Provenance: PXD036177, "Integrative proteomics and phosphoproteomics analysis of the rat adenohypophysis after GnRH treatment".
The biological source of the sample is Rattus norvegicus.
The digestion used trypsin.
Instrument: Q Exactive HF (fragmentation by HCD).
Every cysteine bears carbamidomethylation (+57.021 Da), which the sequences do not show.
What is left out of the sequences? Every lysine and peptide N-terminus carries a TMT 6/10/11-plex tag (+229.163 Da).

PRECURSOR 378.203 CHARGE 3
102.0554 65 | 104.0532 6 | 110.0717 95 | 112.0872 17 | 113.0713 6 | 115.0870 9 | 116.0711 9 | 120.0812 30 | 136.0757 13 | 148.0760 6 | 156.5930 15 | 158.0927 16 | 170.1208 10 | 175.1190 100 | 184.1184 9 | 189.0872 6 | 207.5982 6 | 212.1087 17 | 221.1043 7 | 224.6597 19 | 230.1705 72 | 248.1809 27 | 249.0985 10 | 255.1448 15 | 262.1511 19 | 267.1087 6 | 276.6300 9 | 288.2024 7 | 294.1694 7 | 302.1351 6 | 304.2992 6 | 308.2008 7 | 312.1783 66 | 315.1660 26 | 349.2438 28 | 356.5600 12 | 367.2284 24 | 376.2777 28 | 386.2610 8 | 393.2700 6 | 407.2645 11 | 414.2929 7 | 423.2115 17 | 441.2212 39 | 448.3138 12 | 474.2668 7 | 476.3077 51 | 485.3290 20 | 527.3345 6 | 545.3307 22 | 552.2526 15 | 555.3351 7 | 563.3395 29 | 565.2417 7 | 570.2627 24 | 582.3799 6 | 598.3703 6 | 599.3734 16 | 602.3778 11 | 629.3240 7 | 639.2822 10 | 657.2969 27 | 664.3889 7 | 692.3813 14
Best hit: FVSEEHR
ID confidence: confident, 98%
Mods: only the fixed ones
Monoisotopic mass: 1131.5876 Da
Matched intensity: 67%
Source protein: Epithelial splicing regulatory protein 1 (Esrp1, B2RYD2)
Residues: 273-279
Residues whose order the peaks leave open: F1-V2
Peak assignments:
102.0554  immonium E
110.0717  immonium H
112.0872  immonium R-NH3
120.0812  immonium F
156.5930  y2²⁺
158.0927  y1-NH3
175.1190  y1
212.1087  y3-H2O²⁺
230.1705  cleaved tag
249.0985  internal-EH-H2O
267.1087  internal-EH
276.6300  y4-H2O²⁺
294.1694  y2-H2O
312.1783  y2
349.2438  a1
423.2115  y3-H2O
441.2212  y3
448.3138  a2
476.3077  b2
545.3307  b3-H2O
552.2526  y4-H2O
563.3395  b3
570.2627  y4
639.2822  y5-H2O
657.2969  y5
664.3889  a4
692.3813  b4